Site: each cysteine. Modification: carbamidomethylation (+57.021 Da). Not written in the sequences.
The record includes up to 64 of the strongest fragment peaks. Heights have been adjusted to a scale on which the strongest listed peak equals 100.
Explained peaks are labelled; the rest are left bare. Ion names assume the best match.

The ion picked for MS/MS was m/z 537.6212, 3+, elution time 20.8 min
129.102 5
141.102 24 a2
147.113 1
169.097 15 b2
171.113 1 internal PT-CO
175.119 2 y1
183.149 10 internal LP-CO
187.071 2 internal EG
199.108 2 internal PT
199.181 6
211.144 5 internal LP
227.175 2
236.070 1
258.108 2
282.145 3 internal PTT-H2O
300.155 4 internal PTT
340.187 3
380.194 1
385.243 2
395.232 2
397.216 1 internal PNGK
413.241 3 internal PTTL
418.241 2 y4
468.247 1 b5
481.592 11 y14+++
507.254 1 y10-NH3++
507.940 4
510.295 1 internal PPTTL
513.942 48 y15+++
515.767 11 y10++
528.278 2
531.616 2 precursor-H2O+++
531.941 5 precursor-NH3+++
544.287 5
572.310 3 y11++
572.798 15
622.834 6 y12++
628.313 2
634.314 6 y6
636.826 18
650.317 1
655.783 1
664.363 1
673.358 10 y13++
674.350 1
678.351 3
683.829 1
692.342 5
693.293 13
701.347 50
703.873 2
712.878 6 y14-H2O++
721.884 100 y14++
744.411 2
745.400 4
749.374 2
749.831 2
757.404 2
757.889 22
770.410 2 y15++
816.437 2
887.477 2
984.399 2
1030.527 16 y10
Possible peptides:
- APPTTLPNGKSEGSVR | secure
PTMs: none
Error: -0.4 ppm

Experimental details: The sample: run type: standard. The spectra were recorded with HCD fragmentation. These are synthetic peptides, not a digest.